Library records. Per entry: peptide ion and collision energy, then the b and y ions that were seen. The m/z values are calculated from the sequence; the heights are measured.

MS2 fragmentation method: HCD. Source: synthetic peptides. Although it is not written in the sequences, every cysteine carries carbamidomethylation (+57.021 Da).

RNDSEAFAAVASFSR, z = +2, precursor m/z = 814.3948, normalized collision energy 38
175.119 79% y1; 262.151 13% y2; 271.151 19% b2; 386.178 100% b3; 409.219 8% y3; 410.683 15% b7++;
446.201 35% b8++; 473.210 12% b4; 481.720 22% b9++; 496.251 11% y4; 531.254 4% b10++; 567.289 18% y5;
602.253 20% b5; 666.357 12% y6; 673.290 23% b6; 737.394 16% y7; 808.431 24% y8; 820.358 26% b7;
891.396 29% b8; 955.500 22% y9; 962.433 63% b9; 1026.537 38% y10; 1061.501 16% b10; 1132.538 11% b11;
1155.579 15% y11; 1219.570 9% b12; 1242.611 55% y12; 1357.638 15% y13; 1453.671 7% b14; 1471.681 19% y14

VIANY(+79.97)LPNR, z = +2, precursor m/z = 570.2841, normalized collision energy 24
175.119 2% y1; 213.160 38% b2; 284.197 10% b3; 386.215 17% y3; 398.240 2% b4; 428.689 4% y6++;
464.208 34% y7++; 499.299 12% y4; 520.750 13% y8++; 641.269 4% b5; 742.328 11% y5; 754.354 2% b6;
856.371 27% y6; 927.408 100% y7

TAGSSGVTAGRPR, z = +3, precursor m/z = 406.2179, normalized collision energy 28
173.092 15% b2; 175.119 3% y1; 230.114 1% b3; 272.172 5% y2; 329.193 3% y6++; 407.238 8% y8++;
450.754 10% y9++; 485.294 1% y4; 494.270 10% y10++; 522.781 100% y11++; 556.331 3% y5; 558.299 20% y12++;
657.379 6% y6

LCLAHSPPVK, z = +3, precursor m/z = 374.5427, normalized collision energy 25
147.113 26% y1; 220.647 5% y4++; 246.181 3% y2; 264.163 2% y5++; 274.122 25% b2; 298.155 12% b5++;
332.692 26% y6++; 341.671 5% b6++; 343.234 12% y3; 368.211 17% y7++; 387.206 4% b3; 390.197 7% b7++;
424.753 34% y8++; 438.723 2% b8++; 440.287 39% y4; 458.243 3% b4; 488.258 1% b9++; 504.768 100% y9++;
527.319 25% y5; 595.302 3% b5; 664.378 11% y6; 682.334 2% b6; 735.415 16% y7; 779.387 1% b7

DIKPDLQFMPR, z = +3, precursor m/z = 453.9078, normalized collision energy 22
136.589 3% y2++; 175.119 7% y1; 229.118 12% b2; 272.172 33% y2; 275.644 7% y4++; 285.150 4% b5++;
339.673 3% y5++; 341.692 4% b6++; 403.212 32% y3; 405.721 9% b7++; 453.729 5% y7++; 454.266 55% b4;
550.281 100% y4; 566.303 33% y9++; 569.293 34% b5; 678.339 10% y5; 682.377 30% b6; 810.436 14% b7

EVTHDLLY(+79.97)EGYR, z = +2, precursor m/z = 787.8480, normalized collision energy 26
175.119 20% y1; 229.118 8% b2; 395.204 19% y3; 467.225 16% b4; 524.246 6% y4; 582.252 21% b5;
623.269 100% y9++; 673.792 87% y10++; 695.336 19% b6; 723.327 16% y11++; 767.276 38% y5; 808.420 8% b7;
880.360 37% y6; 993.444 43% y7; 1051.450 5% b8; 1108.471 59% y8; 1245.530 9% y9

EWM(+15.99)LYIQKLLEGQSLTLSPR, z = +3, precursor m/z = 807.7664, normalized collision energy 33
175.119 24% y1; 272.172 25% y2; 316.129 17% b2; 359.204 47% y3; 463.165 29% b3; 472.288 35% y4;
573.336 85% y5; 576.249 12% b4; 686.420 51% y6; 721.422 21% y13++; 739.312 13% b5; 773.452 75% y7;
785.452 16% y14++; 841.994 19% y15++; 852.396 5% b6; 901.510 24% y8; 923.525 29% y16++; 958.532 100% y9;
980.067 29% y17++; 1053.585 12% y18++; 1087.574 77% y10; 1200.658 40% y11; 1313.742 25% y12; 1334.718 5% b10;
1441.837 5% y13

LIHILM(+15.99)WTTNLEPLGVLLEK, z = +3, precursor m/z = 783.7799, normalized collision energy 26
147.113 2% y1; 227.175 2% b2; 276.155 2% y2; 364.234 8% b3; 389.239 2% y3; 434.779 29% y8++;
462.262 1% b7++; 477.318 6% b4; 502.324 9% y4; 512.786 5% b8++; 590.402 6% b5; 601.392 2% y5;
620.331 9% b10++; 658.413 12% y6; 676.873 18% b11++; 737.438 11% b6; 741.395 3% b12++; 771.497 6% y7;
868.550 100% y8; 923.517 8% b7; 924.508 6% b16++; 997.593 22% y9; 1024.565 6% b8; 1110.677 5% y10;
1224.720 7% y11; 1239.655 6% b10; 1325.767 7% y12; 1352.740 3% b11; 1481.782 5% b12

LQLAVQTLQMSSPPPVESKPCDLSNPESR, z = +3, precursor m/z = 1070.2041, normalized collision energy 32
175.119 4% y1; 242.150 49% b2; 262.151 10% y2; 355.234 21% b3; 426.271 15% b4; 488.246 11% y4;
525.340 8% b5; 587.761 3% y10++; 602.289 5% y5; 651.809 1% y11++; 653.398 3% b6; 689.321 6% y6;
695.325 2% y12++; 754.446 4% b7; 759.846 2% y13++; 802.405 21% y7; 857.907 9% y15++; 867.530 2% b8;
906.433 43% y16++; 917.432 4% y8; 954.960 100% y17++; 995.588 1% b9; 998.476 11% y18++; 1041.992 9% y19++;
1077.463 2% y9; 1107.512 13% y20++; 1126.629 1% b10; 1171.541 6% y21++; 1174.516 51% y10; 1228.083 5% y22++;
1278.607 5% y23++; 1302.611 5% y11; 1342.636 4% y24++; 1389.643 11% y12; 1392.171 3% y25++; 1427.689 2% y26++;
1484.231 2% y27++; 1518.685 5% y13; 1617.754 1% y14; 1714.807 8% y15; 1811.859 10% y16; 1908.912 11% y17;
1995.944 2% y18

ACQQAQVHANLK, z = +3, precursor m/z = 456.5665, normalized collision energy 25
147.113 10% y1; 232.075 79% b2; 260.197 5% y2; 291.672 8% y5++; 341.206 5% y6++; 360.134 8% b3;
374.240 5% y3; 405.235 5% y7++; 440.754 38% y8++; 445.277 18% y4; 488.192 5% b4; 504.783 36% y9++;
559.229 3% b5; 568.812 100% y10++; 582.336 33% y5; 648.828 33% y11++; 681.404 18% y6; 809.463 8% y7;
880.500 18% y8

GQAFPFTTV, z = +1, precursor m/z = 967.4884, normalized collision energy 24
257.124 6% b3; 320.182 2% y3; 404.193 5% b4; 501.246 3% b5; 564.303 100% y5; 648.314 9% b6;
711.371 13% y6; 749.362 15% b7; 782.408 4% y7; 850.409 11% b8

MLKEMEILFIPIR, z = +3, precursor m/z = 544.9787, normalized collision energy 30
175.119 10% y1; 193.132 7% y3++; 245.132 3% b2; 249.674 2% y4++; 288.203 2% y2; 317.159 1% b5++;
373.227 1% b3; 379.750 1% y6++; 381.680 4% b6++; 385.256 77% y3; 438.222 4% b7++; 494.764 3% b8++;
498.340 39% y4; 502.269 4% b4; 633.310 3% b5; 645.408 100% y5; 694.902 3% y11++; 758.492 29% y6;
762.352 29% b6; 871.576 4% y7; 875.437 37% b7; 988.521 13% b8; 1135.589 7% b9